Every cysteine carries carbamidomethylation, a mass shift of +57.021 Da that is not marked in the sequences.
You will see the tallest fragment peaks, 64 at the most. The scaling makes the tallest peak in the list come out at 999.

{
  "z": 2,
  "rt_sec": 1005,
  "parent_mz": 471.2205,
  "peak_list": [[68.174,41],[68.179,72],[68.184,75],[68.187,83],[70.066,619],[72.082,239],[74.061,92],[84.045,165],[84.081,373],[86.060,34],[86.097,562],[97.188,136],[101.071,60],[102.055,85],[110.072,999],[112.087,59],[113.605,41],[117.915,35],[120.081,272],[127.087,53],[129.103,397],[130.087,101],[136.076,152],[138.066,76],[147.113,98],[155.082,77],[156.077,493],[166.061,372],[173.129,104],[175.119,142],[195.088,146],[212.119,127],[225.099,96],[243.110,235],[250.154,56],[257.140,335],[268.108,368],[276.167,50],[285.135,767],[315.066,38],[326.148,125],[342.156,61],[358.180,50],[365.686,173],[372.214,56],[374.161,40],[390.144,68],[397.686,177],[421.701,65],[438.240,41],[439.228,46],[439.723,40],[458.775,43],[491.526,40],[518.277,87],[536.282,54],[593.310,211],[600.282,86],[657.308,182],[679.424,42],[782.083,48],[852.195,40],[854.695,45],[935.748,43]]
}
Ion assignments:
mz,ion
156.077,y1
243.110,y2
390.144,y3
600.282,y5
657.308,y6
397.686,y7(2+)
285.135,b2
342.156,b3
138.066,y1-H2O
225.099,y2-H2O
326.148,y3-CH4SO
439.228,y4-CH4SO
536.282,y5-CH4SO
365.686,y7-CH4SO(2+)
257.140,a2
127.087,internal-GP-CO
155.082,internal-GP
195.088,internal-HG
358.180,internal-PLM[Oxidation]
70.066,imm P
86.097,imm L/I
110.072,imm H
120.081,imm F
Call: FHGPLM[Oxidation]SH [almost certain]
Mods: oxidation on M6 | Chemical formula: C42H60N12O11S | Calculated mass: 940.4225 Da | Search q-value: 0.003 | Protein match: Vitellogenin A (VgA, A0A1L5LBJ0) | Precursor neutral mass: 940.426 Da | Order not fixed by the main ion series: P4-L5

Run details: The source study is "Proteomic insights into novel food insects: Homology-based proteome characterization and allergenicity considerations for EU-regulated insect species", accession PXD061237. The sample: material: dried whole insect powder. The proteins were cleaved with trypsin. Data acquired on Q Exactive HF.